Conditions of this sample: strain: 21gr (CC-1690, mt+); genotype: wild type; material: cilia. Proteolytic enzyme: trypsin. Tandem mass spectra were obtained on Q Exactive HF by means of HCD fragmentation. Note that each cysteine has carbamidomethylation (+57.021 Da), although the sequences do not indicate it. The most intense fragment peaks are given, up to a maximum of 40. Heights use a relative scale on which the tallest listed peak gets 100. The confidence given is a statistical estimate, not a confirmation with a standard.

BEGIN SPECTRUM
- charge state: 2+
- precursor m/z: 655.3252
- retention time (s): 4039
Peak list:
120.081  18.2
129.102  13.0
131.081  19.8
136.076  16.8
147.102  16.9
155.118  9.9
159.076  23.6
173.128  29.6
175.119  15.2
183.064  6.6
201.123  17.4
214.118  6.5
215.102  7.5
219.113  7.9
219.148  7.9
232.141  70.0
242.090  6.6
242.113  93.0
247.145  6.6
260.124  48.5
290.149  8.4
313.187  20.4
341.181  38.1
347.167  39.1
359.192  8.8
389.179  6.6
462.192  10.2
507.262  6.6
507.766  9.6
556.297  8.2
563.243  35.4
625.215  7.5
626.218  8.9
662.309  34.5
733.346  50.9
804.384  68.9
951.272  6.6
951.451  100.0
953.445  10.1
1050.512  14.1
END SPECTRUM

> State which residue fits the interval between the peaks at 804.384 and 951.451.
Gap: 147.067 | Match: phenylalanine (F) | Residue mass: 147.068

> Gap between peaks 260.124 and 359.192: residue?
The interval measures 99.068 and matches valine (V), residue mass 99.068.

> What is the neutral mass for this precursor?
1308.636 Da, found by subtracting 1.00728 from the m/z and multiplying the difference by 2.

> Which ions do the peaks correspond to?
175.119 is y1 +R | 232.141 is y2 +G | 347.167 is y3 +D | 462.192 is y4 +D | 563.243 is y5 +T | 662.309 is y6 +V | 733.346 is y7 +A | 804.384 is y8 +A | 951.451 is y9 +F | 1050.512 is y10 +V | 159.076 is b2 +SA | 260.124 is b3 +T | 359.192 is b4 +V | 242.113 is b3-H2O | 341.181 is b4-H2O | 131.081 is a2 | 173.128 is internal TV-CO | 201.123 is internal TV | 219.113 is internal FA | 219.148 is internal VF-CO | 247.145 is internal VF | 290.149 is internal FAA | 120.081 is immonium F

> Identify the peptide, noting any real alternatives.
SATVFAAVTDDGR - 99%

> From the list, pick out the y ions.
y1, y2, y3, y4, y5, y6, y7, y8, y9 and y10.

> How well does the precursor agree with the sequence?
Calculated m/z: 655.3228; error: +3.7 ppm.

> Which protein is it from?
Uncharacterized protein (CHLRE_12g536550v5, A8IVI0), residues 575 to 587.

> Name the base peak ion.
You are looking at y9 at m/z 951.451, which corresponds to the last 9 residues (FAAVTDDGR), charge 1+.